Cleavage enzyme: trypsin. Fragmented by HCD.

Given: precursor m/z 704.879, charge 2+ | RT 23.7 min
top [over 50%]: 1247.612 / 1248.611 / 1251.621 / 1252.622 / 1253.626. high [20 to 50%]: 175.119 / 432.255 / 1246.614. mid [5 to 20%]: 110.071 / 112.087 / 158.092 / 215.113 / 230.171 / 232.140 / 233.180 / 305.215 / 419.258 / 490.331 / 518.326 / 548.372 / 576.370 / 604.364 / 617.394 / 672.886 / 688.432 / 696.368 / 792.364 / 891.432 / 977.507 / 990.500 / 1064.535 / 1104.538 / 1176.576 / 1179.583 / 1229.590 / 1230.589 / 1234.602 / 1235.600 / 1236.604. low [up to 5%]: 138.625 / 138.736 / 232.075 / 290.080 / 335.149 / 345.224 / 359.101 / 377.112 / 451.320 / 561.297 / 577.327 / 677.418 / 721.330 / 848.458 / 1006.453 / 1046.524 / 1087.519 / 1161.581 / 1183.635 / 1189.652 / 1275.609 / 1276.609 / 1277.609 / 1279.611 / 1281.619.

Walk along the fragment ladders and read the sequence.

The precursor has m/z 704.879 and charge 2+, which gives a neutral mass of 1407.743 Da.

For the y series, read from the C-terminus and start from water plus a proton (19.018):
y1 175.119: +156.101 = R
y2 232.140: +57.021 = G
y3 345.224: +113.084 = L/I
y4 432.255: +87.031 = S
y5 561.297: +129.042 = E
y6 721.330: +160.033 = C(+57.02)
y7 792.364: +71.034 = A
y8 891.432: +99.068 = V
y9 990.500: +99.068 = V
What remains between the final y ion and the whole peptide (MH+)? 418.25 = N with the terminal +304.21

b series, reading in from the N-terminus, initial value a proton (1.007):
b1 419.258: +418.251 = N with the terminal +304.21
b2 518.326: +99.068 = V
b3 617.394: +99.068 = V
b4 688.432: +71.038 = A
b5 848.458: +160.026 = C(+57.02)
b6 977.507: +129.049 = E
b7 1064.535: +87.028 = S
End of the b ladder to MH+ - H2O: 326.21 = unidentified residues

This spectrum was matched to [TMTpro]-NVVAC[Carbamidomethyl]ESIGR, which has a computed mass of 1407.746 Da. Caveat: nothing in these steps tells L from I.

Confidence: 0.99
Identified fragments: R-NH3 immonium at 112.087, y1-NH3 at 158.092, y1 at 175.119, y2-NH3 at 215.113, y2 at 232.140, cleaved tag at 305.215, y3 at 345.224, internal C[Carbamidomethyl]ES-H2O at 359.101, internal C[Carbamidomethyl]ES at 377.112, b1 at 419.258, y4 at 432.255, a2 at 490.331, b2 at 518.326, y5 at 561.297, b3 at 617.394, b4 at 688.432, precursor-NH3++ at 696.368, y6 at 721.330, y7 at 792.364, b5 at 848.458, y8 at 891.432, b6 at 977.507, y9 at 990.500, b7-H2O at 1046.524, b7 at 1064.535